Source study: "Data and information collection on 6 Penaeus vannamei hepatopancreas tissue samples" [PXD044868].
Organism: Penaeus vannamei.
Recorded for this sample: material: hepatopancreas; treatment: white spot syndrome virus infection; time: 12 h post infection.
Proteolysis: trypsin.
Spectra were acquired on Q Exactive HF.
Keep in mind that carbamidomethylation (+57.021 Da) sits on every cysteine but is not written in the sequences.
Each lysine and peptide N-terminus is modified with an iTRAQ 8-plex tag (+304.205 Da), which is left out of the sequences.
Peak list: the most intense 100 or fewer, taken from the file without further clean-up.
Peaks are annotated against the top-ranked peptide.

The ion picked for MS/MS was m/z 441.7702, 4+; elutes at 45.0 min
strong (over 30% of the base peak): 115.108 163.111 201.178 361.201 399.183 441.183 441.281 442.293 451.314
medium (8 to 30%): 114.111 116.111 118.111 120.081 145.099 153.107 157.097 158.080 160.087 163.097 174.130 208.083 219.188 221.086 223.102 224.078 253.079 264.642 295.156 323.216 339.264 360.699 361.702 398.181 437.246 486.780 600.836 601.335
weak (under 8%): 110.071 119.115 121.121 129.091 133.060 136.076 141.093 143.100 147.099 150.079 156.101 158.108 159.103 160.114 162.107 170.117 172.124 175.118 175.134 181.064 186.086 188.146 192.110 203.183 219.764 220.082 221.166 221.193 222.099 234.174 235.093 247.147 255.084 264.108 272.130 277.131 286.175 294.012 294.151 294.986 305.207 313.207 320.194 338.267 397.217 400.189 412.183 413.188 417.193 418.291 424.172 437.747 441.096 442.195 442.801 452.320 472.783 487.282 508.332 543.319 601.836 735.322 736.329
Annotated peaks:
m/z 114.11: reporter ion
m/z 115.11: reporter ion
m/z 116.11: reporter ion
m/z 118.11: reporter ion
m/z 119.12: reporter ion
m/z 121.12: reporter ion
m/z 437.25: b4^2
m/z 437.75: b4^2 iso1
m/z 451.31: y1
m/z 452.32: y1 iso1
m/z 486.78: b5^2
m/z 487.28: b5^2 iso1
m/z 543.32: b6^2
m/z 600.84: b7^2
m/z 601.34: b7^2 iso1
m/z 601.84: b7^2 iso2
Proposed peptide: RPWEVLDLK, uncertain
Measured neutral mass: 1763.052 Da